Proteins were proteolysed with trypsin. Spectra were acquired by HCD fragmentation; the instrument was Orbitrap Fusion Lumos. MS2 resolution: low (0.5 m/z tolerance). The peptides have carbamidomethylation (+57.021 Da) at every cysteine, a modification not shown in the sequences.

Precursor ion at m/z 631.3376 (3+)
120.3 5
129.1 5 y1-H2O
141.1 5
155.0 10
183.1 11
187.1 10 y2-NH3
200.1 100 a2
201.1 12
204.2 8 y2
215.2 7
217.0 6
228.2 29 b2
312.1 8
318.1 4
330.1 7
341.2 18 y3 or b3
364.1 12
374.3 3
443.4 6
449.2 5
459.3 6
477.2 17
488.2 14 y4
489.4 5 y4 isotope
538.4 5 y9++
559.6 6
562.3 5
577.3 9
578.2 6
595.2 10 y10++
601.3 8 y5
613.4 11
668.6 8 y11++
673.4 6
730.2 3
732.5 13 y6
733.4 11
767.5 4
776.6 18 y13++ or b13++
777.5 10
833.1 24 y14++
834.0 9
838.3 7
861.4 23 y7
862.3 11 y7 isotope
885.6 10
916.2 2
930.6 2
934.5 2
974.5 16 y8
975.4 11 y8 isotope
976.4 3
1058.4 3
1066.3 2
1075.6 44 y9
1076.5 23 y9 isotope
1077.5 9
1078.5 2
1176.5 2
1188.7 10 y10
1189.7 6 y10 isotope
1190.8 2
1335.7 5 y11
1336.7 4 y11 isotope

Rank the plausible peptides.
1. NILSEFITIEMLFHGK - 0.99

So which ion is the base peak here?
Peak at m/z 200.1, assigned a2: the first 2 residues (NI), charge 1+, minus CO.